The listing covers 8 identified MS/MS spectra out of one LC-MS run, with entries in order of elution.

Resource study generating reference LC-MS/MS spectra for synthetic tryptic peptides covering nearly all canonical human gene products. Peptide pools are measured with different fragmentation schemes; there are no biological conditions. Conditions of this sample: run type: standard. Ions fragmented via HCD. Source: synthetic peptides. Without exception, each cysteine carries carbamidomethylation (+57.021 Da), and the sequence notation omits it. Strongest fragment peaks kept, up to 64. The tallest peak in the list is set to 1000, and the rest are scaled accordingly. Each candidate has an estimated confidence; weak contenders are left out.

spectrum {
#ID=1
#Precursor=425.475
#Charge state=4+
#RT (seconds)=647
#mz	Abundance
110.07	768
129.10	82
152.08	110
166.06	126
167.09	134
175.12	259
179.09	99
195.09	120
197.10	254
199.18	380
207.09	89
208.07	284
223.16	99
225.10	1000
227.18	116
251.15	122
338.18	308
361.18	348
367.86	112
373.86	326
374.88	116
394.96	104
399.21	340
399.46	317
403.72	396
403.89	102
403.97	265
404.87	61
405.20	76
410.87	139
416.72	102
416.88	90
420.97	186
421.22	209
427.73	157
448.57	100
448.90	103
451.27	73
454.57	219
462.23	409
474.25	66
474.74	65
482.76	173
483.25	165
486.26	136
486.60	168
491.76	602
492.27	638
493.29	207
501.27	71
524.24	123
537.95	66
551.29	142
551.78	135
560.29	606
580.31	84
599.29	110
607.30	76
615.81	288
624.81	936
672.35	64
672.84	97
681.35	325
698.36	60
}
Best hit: SHLIEHQRVHTGER
Confidence in the match: 0.99
Ions assigned: y1 +R at 175.12, y3 +GE at 361.18, y4 +T at 462.23, y5 +H at 599.29, y6 +V at 698.36, y7++ +R at 427.73, y8++ +Q at 491.76, y9++ +H at 560.29, y9+++ at 373.86, y10++ +E at 624.81, y10+++ at 416.88, y11++ +I at 681.35, y11+++ at 454.57, y12+++ +L at 492.27, y13+++ +H at 537.95, y13++++ at 403.72, b2 +SH at 225.10, b3 +L at 338.18, b4 +I at 451.27, b5 +E at 580.31, b8++ +HQR at 501.27, y8-H2O++ at 482.76, y8-NH3++ at 483.25, y9-H2O++ at 551.29, y9-NH3++ at 551.78, y10-H2O++ at 615.81, y11-H2O++ at 672.35, y11-NH3++ at 672.84, b2-H2O at 207.09, a2 at 197.10, prec-H2O++++ at 420.97, prec-NH3++++ at 421.22, int(LI-CO) at 199.18, int(HL-CO) at 223.16, int(LI) at 227.18, int(HL) at 251.15, H immonium at 110.07, y13++++ isotope at 403.97

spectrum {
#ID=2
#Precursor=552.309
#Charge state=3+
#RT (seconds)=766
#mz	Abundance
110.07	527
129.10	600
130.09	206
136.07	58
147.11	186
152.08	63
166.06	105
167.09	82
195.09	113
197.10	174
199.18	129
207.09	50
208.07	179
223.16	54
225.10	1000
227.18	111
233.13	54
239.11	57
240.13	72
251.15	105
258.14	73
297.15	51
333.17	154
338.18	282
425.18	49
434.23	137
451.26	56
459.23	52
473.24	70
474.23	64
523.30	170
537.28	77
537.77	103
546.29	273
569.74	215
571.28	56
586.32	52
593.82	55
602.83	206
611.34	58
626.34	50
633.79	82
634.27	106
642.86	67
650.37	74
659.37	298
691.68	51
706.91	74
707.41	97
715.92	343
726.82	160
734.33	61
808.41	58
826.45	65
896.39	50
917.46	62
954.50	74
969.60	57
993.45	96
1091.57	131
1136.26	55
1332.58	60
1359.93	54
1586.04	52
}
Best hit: SHLLIHQRVHTGEK
Confidence in the match: 0.99
Ions assigned: y1 +K at 147.11, y3 +GE at 333.17, y3++ at 167.09, y4 +T at 434.23, y5 +H at 571.28, y7 +RV at 826.45, y8 +Q at 954.50, y9 +H at 1091.57, y9++ at 546.29, y10++ +I at 602.83, y11++ +L at 659.37, y12++ +L at 715.92, y13+++ +H at 523.30, b2 +SH at 225.10, b3 +L at 338.18, b4 +L at 451.26, b10++ at 611.34, y1-H2O at 129.10, y1-NH3 at 130.09, y2-H2O at 258.14, y9-H2O++ at 537.28, y9-NH3++ at 537.77, y10-H2O++ at 593.82, y11-H2O++ at 650.37, y12-H2O++ at 706.91, y12-NH3++ at 707.41, b2-H2O at 207.09, a2 at 197.10, int(LL-CO) at 199.18, int(HL-CO) at 223.16, int(LL) at 227.18, int(HT) at 239.11, int(HL) at 251.15, int(HTGE) at 425.18, H immonium at 110.07

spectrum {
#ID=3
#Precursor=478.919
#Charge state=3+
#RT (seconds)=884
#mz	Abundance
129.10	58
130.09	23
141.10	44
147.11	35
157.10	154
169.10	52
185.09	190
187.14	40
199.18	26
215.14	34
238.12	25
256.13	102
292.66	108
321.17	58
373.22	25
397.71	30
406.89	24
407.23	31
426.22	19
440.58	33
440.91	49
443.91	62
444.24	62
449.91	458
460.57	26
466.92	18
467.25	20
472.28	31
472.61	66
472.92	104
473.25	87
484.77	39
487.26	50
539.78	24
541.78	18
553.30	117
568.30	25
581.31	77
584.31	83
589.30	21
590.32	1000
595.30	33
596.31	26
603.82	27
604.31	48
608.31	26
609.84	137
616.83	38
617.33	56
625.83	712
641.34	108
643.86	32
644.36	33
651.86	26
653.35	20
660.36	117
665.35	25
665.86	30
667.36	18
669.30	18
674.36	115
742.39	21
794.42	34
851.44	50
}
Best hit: SPAPRSPTGPNTPR
Confidence in the match: 0.99
Ions assigned: y3 +TPR at 373.22, y4 +N at 487.26, y5 +P at 584.31, y5++ at 292.66, y6 +G at 641.34, y6++ at 321.17, y7 +T at 742.39, y10++ +RSP at 541.78, y11++ +P at 590.32, y12++ +A at 625.83, y13++ +P at 674.36, y13+++ at 449.91, b2 +SP at 185.09, b3 +A at 256.13, b6 +PRS at 596.31, b8 +PT at 794.42, b8++ at 397.71, b9 +G at 851.44, b9++ at 426.22, y11-H2O++ at 581.31, y12-H2O++ at 616.83, y12-NH3++ at 617.33, y13-H2O++ at 665.35, b3-H2O at 238.12, a2 at 157.10, prec-H2O+++ at 472.92, prec-NH3+++ at 473.25, int(PA-CO) at 141.10, int(PA) at 169.10, y13-H2O++ isotope at 665.86

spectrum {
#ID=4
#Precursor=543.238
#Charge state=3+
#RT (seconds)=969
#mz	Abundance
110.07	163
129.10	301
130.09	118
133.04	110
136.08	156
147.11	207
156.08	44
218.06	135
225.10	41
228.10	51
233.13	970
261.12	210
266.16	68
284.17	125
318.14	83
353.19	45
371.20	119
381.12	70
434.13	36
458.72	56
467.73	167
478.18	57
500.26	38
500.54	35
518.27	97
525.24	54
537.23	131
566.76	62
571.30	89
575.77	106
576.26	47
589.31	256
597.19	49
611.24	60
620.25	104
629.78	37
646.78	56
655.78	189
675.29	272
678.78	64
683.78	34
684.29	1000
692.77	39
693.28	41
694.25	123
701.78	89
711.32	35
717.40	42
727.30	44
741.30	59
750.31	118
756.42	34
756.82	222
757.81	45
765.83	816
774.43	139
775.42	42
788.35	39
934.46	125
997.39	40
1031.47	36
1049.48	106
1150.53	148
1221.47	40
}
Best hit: PYGCTDCGKAFSHK
Confidence in the match: 0.99
Ions assigned: y1 +K at 147.11, y2 +H at 284.17, y3 +S at 371.20, y4 +F at 518.27, y5 +A at 589.31, y6 +K at 717.40, y7 +G at 774.43, y8 +C at 934.46, y8++ at 467.73, y9 +D at 1049.48, y9++ at 525.24, y10 +T at 1150.53, y10++ at 575.77, y11++ +C at 655.78, y12++ +G at 684.29, y13++ +Y at 765.83, b2 +PY at 261.12, b3 +G at 318.14, b4 +C at 478.18, b6 +TD at 694.25, b13++ at 741.30, y1-H2O at 129.10, y1-NH3 at 130.09, y2-H2O at 266.16, y3-H2O at 353.19, y4-H2O at 500.26, y5-H2O at 571.30, y7-H2O at 756.42, y8-H2O++ at 458.72, y9-H2O at 1031.47, y10-H2O++ at 566.76, y11-H2O++ at 646.78, y12-H2O++ at 675.29, y13-H2O++ at 756.82, b11-H2O++ at 620.25, a2 at 233.13, prec-H2O+++ at 537.23, int(GC) at 218.06, int(SH) at 225.10, int(YGC) at 381.12, int(GCTD) at 434.13, H immonium at 110.07, C(cam) immonium at 133.04, Y immonium at 136.08

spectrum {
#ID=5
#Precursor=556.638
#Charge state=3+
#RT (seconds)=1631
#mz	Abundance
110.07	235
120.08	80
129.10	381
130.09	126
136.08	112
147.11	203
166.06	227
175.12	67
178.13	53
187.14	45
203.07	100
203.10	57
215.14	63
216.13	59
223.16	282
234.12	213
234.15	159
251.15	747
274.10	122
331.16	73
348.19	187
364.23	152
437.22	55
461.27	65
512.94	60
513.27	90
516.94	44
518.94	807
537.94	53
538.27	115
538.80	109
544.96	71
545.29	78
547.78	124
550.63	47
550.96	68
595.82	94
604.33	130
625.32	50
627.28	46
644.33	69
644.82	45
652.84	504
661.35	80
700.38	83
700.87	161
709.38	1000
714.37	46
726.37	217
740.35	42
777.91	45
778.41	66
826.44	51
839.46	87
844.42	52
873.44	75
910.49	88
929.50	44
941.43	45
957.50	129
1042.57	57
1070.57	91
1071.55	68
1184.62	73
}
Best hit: LHLNSNRLQMINSK
Confidence in the match: 0.99
Ions assigned: y1 +K at 147.11, y2 +S at 234.15, y3 +N at 348.19, y4 +I at 461.27, y10++ at 595.82, y11++ +N at 652.84, y12++ +L at 709.38, y13++ +H at 777.91, y13+++ at 518.94, b2 +LH at 251.15, b3 +L at 364.23, b9++ at 538.80, b10++ +M at 604.33, y1-H2O at 129.10, y1-NH3 at 130.09, y2-H2O at 216.13, y3-NH3 at 331.16, y11-NH3++ at 644.33, y12-H2O++ at 700.38, y12-NH3++ at 700.87, a2 at 223.16, prec-NH3+++ at 550.96, H immonium at 110.07, y13++ isotope at 778.41

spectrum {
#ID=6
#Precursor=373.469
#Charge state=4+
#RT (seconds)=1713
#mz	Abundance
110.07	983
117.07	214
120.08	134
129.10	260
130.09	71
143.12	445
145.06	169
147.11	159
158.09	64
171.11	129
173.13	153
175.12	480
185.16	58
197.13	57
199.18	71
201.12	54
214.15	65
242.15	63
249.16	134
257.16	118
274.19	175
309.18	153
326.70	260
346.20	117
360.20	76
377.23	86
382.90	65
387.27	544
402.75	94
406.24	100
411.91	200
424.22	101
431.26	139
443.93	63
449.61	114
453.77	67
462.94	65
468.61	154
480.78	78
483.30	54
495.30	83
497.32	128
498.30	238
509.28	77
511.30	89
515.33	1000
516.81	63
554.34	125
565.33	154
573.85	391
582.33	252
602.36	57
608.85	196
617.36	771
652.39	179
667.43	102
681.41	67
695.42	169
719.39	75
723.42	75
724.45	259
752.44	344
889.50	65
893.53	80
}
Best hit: SGLSPRGLAHQIVR
Confidence in the match: 0.99
Ions assigned: y1 +R at 175.12, y2 +V at 274.19, y3 +I at 387.27, y4 +Q at 515.33, y5 +H at 652.39, y5++ at 326.70, y6 +A at 723.42, y8 +GL at 893.53, y10++ +PR at 573.85, y10+++ at 382.90, y11++ +S at 617.36, y11+++ at 411.91, y12+++ +L at 449.61, y13+++ +G at 468.61, b2 +SG at 145.06, y1-NH3 at 158.09, y2-NH3 at 257.16, y4-H2O at 497.32, y4-NH3 at 498.30, y9-NH3++ at 516.81, y10-NH3++ at 565.33, y11-NH3++ at 608.85, a2 at 117.07, int(GL-CO) at 143.12, int(GL) at 171.11, int(LS-CO) at 173.13, int(LS) at 201.12, int(QI-CO) at 214.15, int(QI) at 242.15, int(PRGLA) at 495.30, H immonium at 110.07

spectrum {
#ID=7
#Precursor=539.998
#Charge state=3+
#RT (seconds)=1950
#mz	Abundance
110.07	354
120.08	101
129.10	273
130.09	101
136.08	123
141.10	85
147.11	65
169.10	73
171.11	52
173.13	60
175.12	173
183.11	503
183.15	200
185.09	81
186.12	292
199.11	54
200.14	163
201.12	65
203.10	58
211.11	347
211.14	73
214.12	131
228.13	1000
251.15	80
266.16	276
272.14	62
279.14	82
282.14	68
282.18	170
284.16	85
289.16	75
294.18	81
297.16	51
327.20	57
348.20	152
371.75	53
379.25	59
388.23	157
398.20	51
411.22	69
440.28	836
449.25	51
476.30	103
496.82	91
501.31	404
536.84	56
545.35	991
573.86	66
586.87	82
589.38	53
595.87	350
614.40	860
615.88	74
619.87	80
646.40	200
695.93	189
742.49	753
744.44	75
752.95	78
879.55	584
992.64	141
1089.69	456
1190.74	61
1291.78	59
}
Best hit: LNVTTPIHKIIVNR
Confidence in the match: 0.99
Ions assigned: y1 +R at 175.12, y2 +N at 289.16, y3 +V at 388.23, y4 +I at 501.31, y5 +I at 614.40, y6 +K at 742.49, y6++ at 371.75, y7 +H at 879.55, y7++ at 440.28, y8 +I at 992.64, y8++ at 496.82, y9 +P at 1089.69, y9++ at 545.35, y10 +T at 1190.74, y10++ at 595.87, y11 +T at 1291.78, y11++ at 646.40, y12++ +V at 695.93, y13++ +N at 752.95, b2 +LN at 228.13, b3 +V at 327.20, b11++ at 615.88, y2-NH3 at 272.14, y9-NH3++ at 536.84, y10-H2O++ at 586.87, y13-NH3++ at 744.44, b2-NH3 at 211.11, b4-NH3 at 411.22, a2 at 200.14, int(TP-CO) at 171.11, int(VT-CO) at 173.13, int(VT-H2O) at 183.11, int(PI-CO) at 183.15, int(TT-H2O) at 185.09, int(NV-CO) at 186.12, int(TP) at 199.11, int(VT) at 201.12, int(TT) at 203.10, int(PI) at 211.14, int(NV) at 214.12, int(IH) at 251.15, int(HK) at 266.16, int(PIH) at 348.20, int(IHK) at 379.25, int(TPIH) at 449.25, int(PIHKI) at 589.38, H immonium at 110.07

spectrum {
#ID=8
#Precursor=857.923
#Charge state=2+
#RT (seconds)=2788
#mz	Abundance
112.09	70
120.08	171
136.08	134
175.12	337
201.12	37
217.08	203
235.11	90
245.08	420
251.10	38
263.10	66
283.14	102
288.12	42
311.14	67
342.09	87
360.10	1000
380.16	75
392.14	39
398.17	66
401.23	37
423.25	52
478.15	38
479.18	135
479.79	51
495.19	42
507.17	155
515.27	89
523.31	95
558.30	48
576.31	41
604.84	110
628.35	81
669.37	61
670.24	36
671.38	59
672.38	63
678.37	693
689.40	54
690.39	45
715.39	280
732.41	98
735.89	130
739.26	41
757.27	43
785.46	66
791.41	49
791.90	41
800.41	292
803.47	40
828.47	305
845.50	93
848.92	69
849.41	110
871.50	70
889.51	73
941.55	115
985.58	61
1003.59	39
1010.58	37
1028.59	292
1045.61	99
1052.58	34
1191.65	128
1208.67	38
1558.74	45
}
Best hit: DEDFYSILSLNSRR
Confidence in the match: 0.99
Ions assigned: y1 +R at 175.12, y6 at 732.41, y7 +L at 845.50, y7++ at 423.25, y8++ +I at 479.79, y9 +S at 1045.61, y9++ at 523.31, y10 +Y at 1208.67, y10++ at 604.84, y11++ +F at 678.37, y12++ +D at 735.89, y13++ +E at 800.41, b2 +DE at 245.08, b3 +D at 360.10, b4 +F at 507.17, b5 +Y at 670.24, b6 +S at 757.27, y3-NH3 at 401.23, y4-NH3 at 515.27, y5-NH3 at 628.35, y6-NH3 at 715.39, y7-NH3 at 828.47, y8-NH3 at 941.55, y9-NH3 at 1028.59, y10-NH3 at 1191.65, y11-H2O++ at 669.37, y13-H2O++ at 791.41, y13-NH3++ at 791.90, b3-H2O at 342.09, b6-H2O at 739.26, a2 at 217.08, a4 at 479.18, prec-H2O++ at 848.92, prec-NH3++ at 849.41, int(SI) at 201.12, int(DF-CO) at 235.11, int(YS) at 251.10, int(DF) at 263.10, int(FY-CO) at 283.14, int(FY) at 311.14, int(FYS-H2O) at 380.16, int(EDF) at 392.14, int(FYS) at 398.17, R-NH3 immonium at 112.09, F immonium at 120.08, Y immonium at 136.08